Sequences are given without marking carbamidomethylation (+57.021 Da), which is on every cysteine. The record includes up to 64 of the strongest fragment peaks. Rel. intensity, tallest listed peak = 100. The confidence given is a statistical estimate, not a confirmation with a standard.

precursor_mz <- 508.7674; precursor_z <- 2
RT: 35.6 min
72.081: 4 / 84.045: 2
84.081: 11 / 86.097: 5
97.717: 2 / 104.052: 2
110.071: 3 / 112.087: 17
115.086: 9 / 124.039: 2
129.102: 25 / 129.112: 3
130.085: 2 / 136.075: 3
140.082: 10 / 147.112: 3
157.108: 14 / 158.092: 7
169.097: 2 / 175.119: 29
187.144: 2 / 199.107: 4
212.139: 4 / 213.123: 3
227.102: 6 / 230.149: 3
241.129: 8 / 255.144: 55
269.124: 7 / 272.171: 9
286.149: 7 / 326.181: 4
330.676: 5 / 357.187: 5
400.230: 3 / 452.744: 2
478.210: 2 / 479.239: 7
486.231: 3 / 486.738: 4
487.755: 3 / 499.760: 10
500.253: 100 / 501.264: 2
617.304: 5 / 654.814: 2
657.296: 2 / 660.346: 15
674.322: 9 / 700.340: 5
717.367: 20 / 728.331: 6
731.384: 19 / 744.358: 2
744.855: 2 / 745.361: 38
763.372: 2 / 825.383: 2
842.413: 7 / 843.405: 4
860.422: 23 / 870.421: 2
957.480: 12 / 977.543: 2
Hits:
- REAPYGAPR 99%
Elemental formula: C44H69N15O13 | Error: +0.3 ppm | Backbone bonds with an ion: 7 of 8 | Taxon: Homo sapiens | Precursor neutral mass: 1015.520 Da | Order not fixed by the main ion series: P4-Y5
Matched peaks: y1 +R 175.12; y2 +P 272.17; y4 +GA 400.23; y6 +PY 660.35; y6 2+ 330.68; y7 +A 731.38; y8 +E 860.42; b2 +RE 286.15; b3 +A 357.19; b5 +PY 617.30; b6 +G 674.32; b7 +A 745.36; b8 +P 842.41; y1-H2O 157.11; y1-NH3 158.09; y2-NH3 255.14; y3-NH3 326.18; y8-NH3 843.41; b2-NH3 269.12; b6-NH3 657.30; b7-NH3 728.33; b8-NH3 825.38; a1 129.11; a7 717.37; parent-H2O 2+ 499.76; parent-NH3 2+ 500.25; AP internal 169.10; PYGAP internal 486.23; immonium E-H2O 84.05; immonium R-NH3 112.09; immonium Y 136.08

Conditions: Species listed for the study: Homo sapiens and Mus musculus. Enzyme used for proteolysis: trypsin. The spectra were recorded on Q Exactive.